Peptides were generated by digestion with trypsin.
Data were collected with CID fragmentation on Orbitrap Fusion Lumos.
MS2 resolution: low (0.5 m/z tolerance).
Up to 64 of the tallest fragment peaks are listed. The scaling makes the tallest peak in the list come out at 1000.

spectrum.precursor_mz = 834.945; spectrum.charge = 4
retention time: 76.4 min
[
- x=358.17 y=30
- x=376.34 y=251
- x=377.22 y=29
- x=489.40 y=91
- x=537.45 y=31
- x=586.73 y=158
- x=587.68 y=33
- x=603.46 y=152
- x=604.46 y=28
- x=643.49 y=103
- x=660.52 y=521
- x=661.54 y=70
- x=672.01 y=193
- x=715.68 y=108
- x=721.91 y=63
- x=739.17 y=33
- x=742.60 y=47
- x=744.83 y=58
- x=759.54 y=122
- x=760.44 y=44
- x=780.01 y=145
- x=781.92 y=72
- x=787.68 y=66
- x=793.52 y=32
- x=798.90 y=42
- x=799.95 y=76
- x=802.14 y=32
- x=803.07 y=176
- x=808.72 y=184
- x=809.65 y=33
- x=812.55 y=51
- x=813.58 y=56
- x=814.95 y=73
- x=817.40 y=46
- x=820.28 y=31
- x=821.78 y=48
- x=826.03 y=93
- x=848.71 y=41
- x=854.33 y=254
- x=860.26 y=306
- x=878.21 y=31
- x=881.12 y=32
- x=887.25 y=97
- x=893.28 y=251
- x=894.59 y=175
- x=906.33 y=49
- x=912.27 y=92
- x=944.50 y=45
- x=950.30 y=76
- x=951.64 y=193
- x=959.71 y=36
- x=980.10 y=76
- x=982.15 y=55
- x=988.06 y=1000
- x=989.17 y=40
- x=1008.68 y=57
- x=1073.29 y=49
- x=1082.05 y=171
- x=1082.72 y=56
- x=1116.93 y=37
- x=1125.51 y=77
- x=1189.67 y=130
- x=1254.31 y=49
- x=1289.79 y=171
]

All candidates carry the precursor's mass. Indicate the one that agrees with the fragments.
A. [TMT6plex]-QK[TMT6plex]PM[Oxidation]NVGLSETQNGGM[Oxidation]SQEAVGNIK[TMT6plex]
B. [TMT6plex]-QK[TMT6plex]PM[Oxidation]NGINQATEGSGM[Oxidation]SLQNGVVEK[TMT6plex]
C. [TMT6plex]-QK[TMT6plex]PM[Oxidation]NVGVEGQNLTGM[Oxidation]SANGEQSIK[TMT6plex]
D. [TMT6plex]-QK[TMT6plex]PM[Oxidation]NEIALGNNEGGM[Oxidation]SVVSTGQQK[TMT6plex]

Option A, [TMT6plex]-QK[TMT6plex]PM[Oxidation]NVGLSETQNGGM[Oxidation]SQEAVGNIK[TMT6plex]. Per candidate, the matched b and y ions number 25 for A, 10 for B, 13 for C and 9 for D.

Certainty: secure, 99%
Fragment matches:
* 988.06 = y24-H2O 3+ or b24 3+
* 660.52 = y4
* 376.34 = y1
* 951.64 = b13 2+
* 672.01 = b8 2+
* 894.59 = b12 2+
* 1082.05 = b16 2+
* 1289.79 = b20 2+
* 603.46 = y3
* 780.01 = b10 2+
* 1189.67 = y21 2+ or b18 2+
* 759.54 = y5
* 715.68 = b9 2+ or b2
* 643.49 = y4-NH3
* 489.40 = y2
* 980.10 = b14 2+
* 1008.68 = b15 2+
* 813.58 = y6-NH3
* 742.60 = y5-NH3
* 760.44 = y5 13C
* 537.45 = b5 2+
* 377.22 = y1 13C
* 604.46 = y3 13C